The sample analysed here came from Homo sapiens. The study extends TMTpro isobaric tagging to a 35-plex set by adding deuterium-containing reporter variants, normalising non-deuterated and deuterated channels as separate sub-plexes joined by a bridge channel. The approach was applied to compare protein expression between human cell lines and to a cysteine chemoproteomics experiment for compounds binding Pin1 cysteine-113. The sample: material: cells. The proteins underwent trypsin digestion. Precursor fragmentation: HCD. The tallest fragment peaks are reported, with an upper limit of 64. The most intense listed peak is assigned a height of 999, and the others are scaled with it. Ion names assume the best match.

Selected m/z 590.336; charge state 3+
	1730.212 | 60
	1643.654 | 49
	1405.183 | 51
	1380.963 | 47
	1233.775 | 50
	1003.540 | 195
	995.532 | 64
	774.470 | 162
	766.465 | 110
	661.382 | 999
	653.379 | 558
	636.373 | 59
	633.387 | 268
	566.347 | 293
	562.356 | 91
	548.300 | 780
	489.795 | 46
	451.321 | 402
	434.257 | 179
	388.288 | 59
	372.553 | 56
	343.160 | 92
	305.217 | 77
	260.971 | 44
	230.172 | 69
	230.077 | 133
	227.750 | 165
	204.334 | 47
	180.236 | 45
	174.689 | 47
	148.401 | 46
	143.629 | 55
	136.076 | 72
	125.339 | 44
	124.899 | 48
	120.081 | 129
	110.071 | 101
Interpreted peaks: 451.321 is y1+ +K(+304.21) | 566.347 is y2+ +D | 653.379 is y3+ +S | 766.465 is y4+ +L | 995.532 is y6+ +ND | 434.257 is b1+ +(+304.21)-E | 548.300 is b2+ +N | 661.382 is b3+ +I | 774.470 is b4+ +I | 1003.540 is b6+ +ND | 633.387 is a3+ | 230.077 is internal ND | 343.160 is internal IND | 305.217 is tag ion
Peptide call: (+304.21)-ENIINDLSDK(+304.21) (confidence 0.99)
Modified residues: a TMTpro tag on the N-terminus and a TMTpro tag on K10; Elemental formula: C64[13C]14H131N15[15N]4O26; Share of listed intensity explained: 74%; Organism: Homo sapiens; Observed mass: 1767.986 Da; Stretches of unproven order: N5-D6